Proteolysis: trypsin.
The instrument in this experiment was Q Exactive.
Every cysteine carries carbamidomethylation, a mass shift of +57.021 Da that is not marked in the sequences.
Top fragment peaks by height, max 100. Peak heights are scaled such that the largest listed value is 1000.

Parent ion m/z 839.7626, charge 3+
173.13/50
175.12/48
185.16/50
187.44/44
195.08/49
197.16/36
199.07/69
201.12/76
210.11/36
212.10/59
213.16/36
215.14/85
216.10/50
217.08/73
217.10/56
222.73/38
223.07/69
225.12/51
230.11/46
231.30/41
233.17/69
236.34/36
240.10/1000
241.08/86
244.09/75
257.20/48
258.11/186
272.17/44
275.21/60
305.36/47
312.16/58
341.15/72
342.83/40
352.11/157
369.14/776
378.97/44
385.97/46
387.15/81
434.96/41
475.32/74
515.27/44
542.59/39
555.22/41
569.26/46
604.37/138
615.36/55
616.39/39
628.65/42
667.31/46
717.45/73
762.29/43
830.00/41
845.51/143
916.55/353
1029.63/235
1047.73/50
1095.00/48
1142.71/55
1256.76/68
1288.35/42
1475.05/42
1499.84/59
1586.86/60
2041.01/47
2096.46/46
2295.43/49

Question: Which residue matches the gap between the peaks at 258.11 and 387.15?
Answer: Observed difference: 129.04. Matching residue: glutamate (E). Residue mass: 129.04.

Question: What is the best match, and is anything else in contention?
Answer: EQELSESGASNENLLAQIESLKK
Confidence: 99%

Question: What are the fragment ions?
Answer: internal LS-CO = 173.13, internal SE-H2O = 199.07, internal LS = 201.12, internal SGA = 216.10, internal SE = 217.08, a2 = 230.11, b2-H2O = 240.10, b2-NH3 = 241.08, internal NE = 244.09, y2-H2O = 257.20, b2 = 258.11, y2 = 275.21, b3-H2O = 369.14, b3 = 387.15, y4 = 475.32, b5-H2O = 569.26, y5 = 604.37, y6 = 717.45, y7 = 845.51, y8 = 916.55, y9 = 1029.63, y10 = 1142.71, y11 = 1256.76, y13 = 1499.84, y14 = 1586.86

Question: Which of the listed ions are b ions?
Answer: b2 and b3.